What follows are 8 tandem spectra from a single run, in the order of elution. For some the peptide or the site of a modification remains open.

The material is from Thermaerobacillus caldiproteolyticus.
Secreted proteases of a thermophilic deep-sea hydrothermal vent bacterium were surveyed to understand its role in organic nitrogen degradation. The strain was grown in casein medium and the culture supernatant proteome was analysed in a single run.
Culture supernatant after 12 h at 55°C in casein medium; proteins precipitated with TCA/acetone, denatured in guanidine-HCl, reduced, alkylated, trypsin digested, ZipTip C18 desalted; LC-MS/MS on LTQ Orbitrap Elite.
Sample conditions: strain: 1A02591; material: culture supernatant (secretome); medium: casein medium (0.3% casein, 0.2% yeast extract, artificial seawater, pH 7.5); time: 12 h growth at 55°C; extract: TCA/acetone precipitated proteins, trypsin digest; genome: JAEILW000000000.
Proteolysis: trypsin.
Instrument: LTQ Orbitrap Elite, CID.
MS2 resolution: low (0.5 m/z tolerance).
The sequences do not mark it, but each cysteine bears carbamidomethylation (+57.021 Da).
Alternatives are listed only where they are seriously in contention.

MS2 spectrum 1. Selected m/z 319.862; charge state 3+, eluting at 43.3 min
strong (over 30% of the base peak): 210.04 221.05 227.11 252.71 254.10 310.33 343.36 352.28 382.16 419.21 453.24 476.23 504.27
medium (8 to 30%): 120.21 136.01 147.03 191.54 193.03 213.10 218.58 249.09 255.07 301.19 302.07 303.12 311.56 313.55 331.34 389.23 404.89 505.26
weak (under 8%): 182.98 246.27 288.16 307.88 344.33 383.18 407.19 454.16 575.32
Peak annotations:
147.03: y1 +K
407.19: y3 +FL
504.27: y4 +P
252.71: y4^2
575.32: y5 +A
288.16: y5^2
352.28: y6^2 +Q
254.10: b2 +RP
382.16: b3 +Q
191.54: b3^2
453.24: b4 +A
227.11: b4^2
389.23: y3-H2O
313.55: prec-H2O^3
120.21: imm F
383.18: b3 iso1
454.16: b4 iso1
505.26: y4 iso1
Potential peptides:
- RPQAPFLK selected as M+1 (prob. 0.98)
Matched intensity: 53%
Cleavages seen: 5 of 7
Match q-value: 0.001
Taxon: Thermaerobacillus caldiproteolyticus
Order not shown by the fragments: R1-P2, F6-L7

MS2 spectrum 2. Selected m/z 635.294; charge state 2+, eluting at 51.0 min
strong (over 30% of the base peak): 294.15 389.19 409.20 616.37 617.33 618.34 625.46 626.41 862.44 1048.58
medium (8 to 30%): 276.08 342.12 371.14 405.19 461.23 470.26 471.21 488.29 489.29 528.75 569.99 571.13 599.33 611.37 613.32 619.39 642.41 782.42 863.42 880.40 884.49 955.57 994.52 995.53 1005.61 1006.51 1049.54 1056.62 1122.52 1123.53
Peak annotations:
276.08: y2 +EK
488.29: y4 +VI
619.39: y5 +M
862.44: y7 +NE
1048.58: y9 +GE
880.40: b8
1122.52: b10 +IE
371.14: y3-H2O
470.26: y4-H2O
389.19: y3 or b4-H2O
625.46: prec-H2O^2
863.42: y7 iso1
1049.54: y9 iso1
Potential peptides:
- GYGENEMVIEK selected as M+1 (prob. 0.99)
Matched intensity: 31%
Cleavages seen: 7 of 10
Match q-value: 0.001
Taxon: Thermaerobacillus caldiproteolyticus
Order not shown by the fragments: G1-Y2, G3-E4, N5-E6

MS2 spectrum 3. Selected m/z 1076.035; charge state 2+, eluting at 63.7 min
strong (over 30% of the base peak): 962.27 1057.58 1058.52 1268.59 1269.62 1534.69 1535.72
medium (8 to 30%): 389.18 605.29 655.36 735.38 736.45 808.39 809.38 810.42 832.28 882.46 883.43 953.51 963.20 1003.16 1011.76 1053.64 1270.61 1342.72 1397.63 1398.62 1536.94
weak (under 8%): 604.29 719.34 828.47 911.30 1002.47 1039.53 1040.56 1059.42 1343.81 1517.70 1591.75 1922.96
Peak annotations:
808.39: y7
1268.59: y11
1397.63: y12 +E
1534.69: y13 +H
832.28: y14^2 +K
1922.96: y16 +PY
962.27: y16^2
882.46: b7
1342.72: b11
1002.47: b17^2
1517.70: y13-NH3
735.38: b6-H2O
605.29: b10-H2O^2
809.38: y7 iso1
883.43: b7 iso1
1269.62: y11 iso1
1343.81: b11 iso1
1398.62: y12 iso1
1535.72: y13 iso1
Potential peptides:
- VQPYKHEPFTDFTVEANK selected as M+1 (prob. 0.90)
Matched intensity: 54%
Cleavages seen: 7 of 17
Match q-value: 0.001
Taxon: Thermaerobacillus caldiproteolyticus
Order not shown by the fragments: V1-Q2, P3-Y4, P8-D11, F12-N17

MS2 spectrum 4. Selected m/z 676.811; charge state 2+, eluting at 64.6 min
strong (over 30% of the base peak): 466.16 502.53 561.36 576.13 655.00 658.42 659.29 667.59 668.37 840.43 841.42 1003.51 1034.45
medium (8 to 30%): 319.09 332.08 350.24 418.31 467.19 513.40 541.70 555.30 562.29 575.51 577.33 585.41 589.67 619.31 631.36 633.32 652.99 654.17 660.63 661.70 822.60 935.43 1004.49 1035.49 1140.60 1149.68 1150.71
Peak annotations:
319.09: y3 +N(+0.98)GK
418.31: y4 +V
555.30: y5 +H
840.43: y8 +GDL
1003.51: y9 +Y
502.53: y9^2
576.13: y10^2 +F
619.31: y11^2 +S
350.24: b3 +DSF
935.43: b8
1034.45: b9 +V
332.08: b3-H2O
667.59: prec-H2O^2
841.42: y8 iso1
1004.49: y9 iso1
1035.49: b9 iso1
Potential peptides:
- DSFYGDLHVN(+0.98)GK (prob. 0.95)
Matched intensity: 48%
Cleavages seen: 7 of 11
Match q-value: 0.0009
Taxon: Thermaerobacillus caldiproteolyticus
Order not shown by the fragments: G5-L7, N10-K12

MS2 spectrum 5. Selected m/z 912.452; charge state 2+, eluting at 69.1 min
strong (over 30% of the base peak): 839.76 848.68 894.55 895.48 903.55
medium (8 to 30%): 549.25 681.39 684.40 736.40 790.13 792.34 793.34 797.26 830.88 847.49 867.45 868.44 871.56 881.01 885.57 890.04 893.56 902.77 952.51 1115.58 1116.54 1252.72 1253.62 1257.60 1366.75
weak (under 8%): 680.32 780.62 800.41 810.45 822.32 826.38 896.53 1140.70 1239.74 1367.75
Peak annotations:
736.40: y6
952.51: y8 +SE
1115.58: y9 +Y
1252.72: y10 +H
1366.75: y11 +N
797.26: y13^2 +IL
871.56: b7
1257.60: b11
1140.70: b10-H2O
1239.74: b11-H2O
680.32: a6
549.25: y4-NH3 or y9-H2O^2
847.49: y7-H2O or y14^2
1116.54: y9 iso1
1253.62: y10 iso1
Potential peptides:
- ETILNHYSEAVQQYK selected as M+1 (prob. 0.99)
Matched intensity: 23%
Cleavages seen: 7 of 14
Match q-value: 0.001
Taxon: Thermaerobacillus caldiproteolyticus
Order not shown by the fragments: E1-T2, S8-E9, A10-V11, Q12-K15

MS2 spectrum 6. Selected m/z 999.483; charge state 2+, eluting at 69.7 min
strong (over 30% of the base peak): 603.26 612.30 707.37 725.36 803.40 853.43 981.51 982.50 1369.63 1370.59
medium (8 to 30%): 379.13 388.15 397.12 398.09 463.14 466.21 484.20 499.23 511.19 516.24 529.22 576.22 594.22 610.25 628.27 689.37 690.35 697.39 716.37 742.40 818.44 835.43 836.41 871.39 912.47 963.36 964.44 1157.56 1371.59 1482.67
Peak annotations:
707.37: y6
1157.56: y10
1369.63: y12 +PD
1482.67: y13 +L
628.27: b5
725.36: b6 +P
689.37: y6-H2O
690.35: y6-NH3
610.25: b5-H2O
697.39: a6
1370.59: y12 iso1
Potential peptides:
- WAEKLPDIAEHASNMER selected as M+1 (prob. 0.85)
- other (prob. 0.15)
Matched intensity: 30%
Cleavages seen: 5 of 16
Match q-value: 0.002
Taxon: Thermaerobacillus caldiproteolyticus
Order not shown by the fragments: W1-K4, I8-H11, A12-R17

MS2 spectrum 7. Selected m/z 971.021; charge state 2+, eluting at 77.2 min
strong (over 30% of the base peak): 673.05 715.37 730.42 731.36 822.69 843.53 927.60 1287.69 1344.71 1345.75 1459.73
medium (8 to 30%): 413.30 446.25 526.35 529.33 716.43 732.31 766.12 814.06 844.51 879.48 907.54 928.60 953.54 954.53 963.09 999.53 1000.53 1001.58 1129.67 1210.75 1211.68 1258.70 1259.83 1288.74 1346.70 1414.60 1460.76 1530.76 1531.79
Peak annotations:
730.42: y7
843.53: y8 +L
999.53: y10 +GV
1210.75: b12
844.51: y8 iso1
1000.53: y10 iso1
Potential peptides:
- AILEAGKEEGVLPCGLGAR selected as M+1 (prob. 0.45)
- other (prob. 0.55)

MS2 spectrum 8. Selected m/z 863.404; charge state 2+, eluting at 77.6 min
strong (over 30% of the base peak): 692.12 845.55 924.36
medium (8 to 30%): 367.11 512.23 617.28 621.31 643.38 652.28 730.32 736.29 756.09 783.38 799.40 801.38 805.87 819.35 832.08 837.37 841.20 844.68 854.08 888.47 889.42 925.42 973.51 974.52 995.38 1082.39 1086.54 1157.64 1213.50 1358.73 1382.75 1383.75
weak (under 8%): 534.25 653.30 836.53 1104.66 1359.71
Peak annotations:
534.25: y4
621.31: y5 +S
736.29: y6 +D
837.37: y7 +T
924.36: y8 +S
995.38: y9 +A
1082.39: y10 +S
1213.50: y11 +M
756.09: y14^2 +ILA
805.87: y15^2 +V
512.23: b5
643.38: b6 +M
730.32: b7 +S
801.38: b8 +A
888.47: b9 +S
1104.66: b11 +TD
819.35: y7-H2O
783.38: b8-H2O
1086.54: b11-H2O
854.08: prec-H2O^2
889.42: b9 iso1
925.42: y8 iso1
Potential peptides:
- DVILAMSASTDSNMNR selected as M+1 (prob. 0.99)
Matched intensity: 47%
Cleavages seen: 10 of 15
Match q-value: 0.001
Taxon: Thermaerobacillus caldiproteolyticus
Order not shown by the fragments: I3-A5, N13-R16